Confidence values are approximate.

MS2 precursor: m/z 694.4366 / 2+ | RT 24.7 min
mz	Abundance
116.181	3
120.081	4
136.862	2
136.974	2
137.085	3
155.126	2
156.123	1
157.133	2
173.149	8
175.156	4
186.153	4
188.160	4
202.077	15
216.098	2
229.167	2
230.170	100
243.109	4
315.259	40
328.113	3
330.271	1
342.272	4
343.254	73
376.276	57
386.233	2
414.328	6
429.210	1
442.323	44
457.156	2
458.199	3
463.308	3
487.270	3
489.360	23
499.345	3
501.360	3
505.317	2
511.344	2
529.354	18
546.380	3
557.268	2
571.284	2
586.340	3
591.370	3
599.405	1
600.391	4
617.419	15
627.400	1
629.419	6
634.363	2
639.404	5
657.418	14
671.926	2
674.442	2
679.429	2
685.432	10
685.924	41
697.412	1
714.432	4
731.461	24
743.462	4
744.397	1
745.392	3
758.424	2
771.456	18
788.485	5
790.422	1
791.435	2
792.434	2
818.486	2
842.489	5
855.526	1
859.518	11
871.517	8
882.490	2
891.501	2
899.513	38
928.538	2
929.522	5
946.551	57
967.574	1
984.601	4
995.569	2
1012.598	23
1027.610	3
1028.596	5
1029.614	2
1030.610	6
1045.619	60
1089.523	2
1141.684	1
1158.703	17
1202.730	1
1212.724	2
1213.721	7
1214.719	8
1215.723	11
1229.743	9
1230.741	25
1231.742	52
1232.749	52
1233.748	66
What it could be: {"(tmt)-IVSQNQIK(tmt)": 0.99}
Mods: a TMT 6/10/11-plex tag on the N-terminus and a TMT 6/10/11-plex tag on K8
Chemical formula: C56[13C]8H112N14[15N]2O17
Calculated mass: 1386.8600 Da
Mass error: -1.0 ppm
Matched intensity: 66%
Bonds covered: 7 of 7
Order not fixed by the main ion series: none
Explained peaks: 216.098 internal-SQ, 230.170 whole tag, 243.109 internal-QN, 315.259 a1, 343.254 b1, 376.276 y1, 414.328 a2, 429.210 internal-VSQN, 442.323 b2, 458.199 internal-SQNQ, 489.360 y2, 501.360 a3, 511.344 b3-H2O, 529.354 b3, 599.405 y3-H2O, 600.391 y3-NH3, 617.419 y3, 629.419 a4, 639.404 b4-H2O, 657.418 b4, 685.432 p-H2O++, 685.924 p-NH3++, 714.432 y4-NH3, 731.461 y4, 743.462 a5, 771.456 b5, 842.489 y5-NH3, 859.518 y5, 871.517 a6, 882.490 b6-NH3, 899.513 b6, 928.538 y6-H2O, 929.522 y6-NH3, 946.551 y6, 984.601 a7, 995.569 b7-NH3, 1012.598 b7, 1027.610 y7-H2O, 1028.596 y7-NH3, 1045.619 y7

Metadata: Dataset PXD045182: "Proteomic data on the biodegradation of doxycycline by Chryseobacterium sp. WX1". The sample was prepared from Chryseobacterium sp. P567. Sample details: strain: WX1; material: cells; time: 24 h; medium: doxycycline degradation medium. The digest was prepared with trypsin. The instrument in this experiment was Orbitrap Exploris 480; ions were fragmented by HCD.